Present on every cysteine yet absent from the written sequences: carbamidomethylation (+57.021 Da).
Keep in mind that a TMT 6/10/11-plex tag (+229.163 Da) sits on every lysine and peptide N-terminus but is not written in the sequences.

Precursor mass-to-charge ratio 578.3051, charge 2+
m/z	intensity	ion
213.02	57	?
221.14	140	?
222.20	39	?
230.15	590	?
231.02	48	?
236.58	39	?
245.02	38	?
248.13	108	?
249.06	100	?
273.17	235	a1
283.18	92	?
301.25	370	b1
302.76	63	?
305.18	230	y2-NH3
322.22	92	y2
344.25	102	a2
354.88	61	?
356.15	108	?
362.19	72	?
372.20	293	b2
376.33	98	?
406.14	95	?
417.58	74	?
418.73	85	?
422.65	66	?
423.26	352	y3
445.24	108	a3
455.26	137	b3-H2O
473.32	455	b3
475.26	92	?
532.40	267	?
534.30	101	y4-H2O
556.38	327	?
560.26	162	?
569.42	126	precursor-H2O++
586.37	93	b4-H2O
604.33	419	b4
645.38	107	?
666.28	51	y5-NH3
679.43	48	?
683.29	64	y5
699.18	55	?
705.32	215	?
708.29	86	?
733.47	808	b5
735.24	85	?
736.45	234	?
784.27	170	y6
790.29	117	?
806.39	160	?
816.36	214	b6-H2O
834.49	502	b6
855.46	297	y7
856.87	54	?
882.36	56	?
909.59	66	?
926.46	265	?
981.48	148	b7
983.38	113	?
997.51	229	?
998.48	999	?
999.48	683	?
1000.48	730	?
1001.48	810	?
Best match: AATMETFR
Match confidence: 99%
Lower-ranked matches: nothing close
Modified residues: only the fixed ones
Calculated mass: 1154.5957 Da
Precursor mass error: -0.0 ppm
Explained intensity: 40%
Cleavages seen: 7 of 7
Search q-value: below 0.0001
Precursor neutral mass: 1154.596 Da

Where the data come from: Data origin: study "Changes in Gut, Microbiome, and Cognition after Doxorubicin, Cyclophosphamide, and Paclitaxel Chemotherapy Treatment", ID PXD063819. The analysed material came from Mus musculus. The peptides result from digestion with trypsin. The data come from Orbitrap Eclipse. Fragment tolerance: 0.5 m/z.